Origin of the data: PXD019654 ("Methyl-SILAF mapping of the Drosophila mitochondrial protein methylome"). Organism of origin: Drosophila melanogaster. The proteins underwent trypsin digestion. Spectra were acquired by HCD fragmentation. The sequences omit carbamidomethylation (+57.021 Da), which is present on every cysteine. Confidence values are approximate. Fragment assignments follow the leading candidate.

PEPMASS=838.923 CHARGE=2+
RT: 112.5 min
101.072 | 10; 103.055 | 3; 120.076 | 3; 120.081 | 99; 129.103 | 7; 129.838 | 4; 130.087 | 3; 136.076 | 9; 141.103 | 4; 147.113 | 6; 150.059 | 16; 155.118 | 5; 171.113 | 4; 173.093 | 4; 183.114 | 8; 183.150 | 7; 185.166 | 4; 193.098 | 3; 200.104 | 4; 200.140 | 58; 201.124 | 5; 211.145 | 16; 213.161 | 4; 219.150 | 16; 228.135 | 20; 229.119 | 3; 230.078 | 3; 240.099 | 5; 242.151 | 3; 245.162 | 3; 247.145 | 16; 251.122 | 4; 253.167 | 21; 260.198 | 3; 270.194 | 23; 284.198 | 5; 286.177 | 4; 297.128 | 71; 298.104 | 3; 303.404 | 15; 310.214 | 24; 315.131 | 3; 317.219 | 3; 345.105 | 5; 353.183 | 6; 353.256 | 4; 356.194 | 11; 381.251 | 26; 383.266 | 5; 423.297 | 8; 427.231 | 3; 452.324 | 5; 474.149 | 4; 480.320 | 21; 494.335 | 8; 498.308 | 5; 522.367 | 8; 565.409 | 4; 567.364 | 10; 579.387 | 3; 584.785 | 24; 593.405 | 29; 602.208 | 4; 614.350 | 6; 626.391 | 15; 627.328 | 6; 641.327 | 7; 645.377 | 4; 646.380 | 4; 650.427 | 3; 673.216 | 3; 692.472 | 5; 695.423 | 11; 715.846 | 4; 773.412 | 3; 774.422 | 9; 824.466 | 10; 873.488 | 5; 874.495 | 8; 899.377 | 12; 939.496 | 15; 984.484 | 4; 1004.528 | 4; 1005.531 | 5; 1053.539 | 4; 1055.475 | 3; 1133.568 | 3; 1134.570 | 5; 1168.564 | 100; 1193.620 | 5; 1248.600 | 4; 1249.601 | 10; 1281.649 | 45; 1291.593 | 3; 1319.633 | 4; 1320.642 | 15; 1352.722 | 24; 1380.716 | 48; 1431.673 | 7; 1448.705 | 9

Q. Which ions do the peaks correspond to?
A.
  101.072 imm Q
  120.081 imm F
  150.059 y(1)+
  183.114 int. TV-H2O
  185.166 int. IV-CO
  200.140 int. VQ-CO
  201.124 int. TV
  213.161 int. IV
  219.150 int. VF-CO
  228.135 int. VQ
  229.119 int. DI
  230.078 int. DGG
  247.145 int. VF
  253.167 b(2)-NH3+
  270.194 b(2)+
  297.128 y(2)+
  345.105 int. DGGD
  567.364 b(5)+
  584.785 b(11)++
  641.327 b(12)++
  695.423 b(6)+
  824.466 b(7)+
  939.496 b(8)+
  1053.539 b(10)+
  1168.564 b(11)+
  1281.649 b(12)+
  1352.722 a(13)+
  1380.716 b(13)+

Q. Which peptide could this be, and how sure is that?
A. IRPTVQEDGGDIVFM - 0.99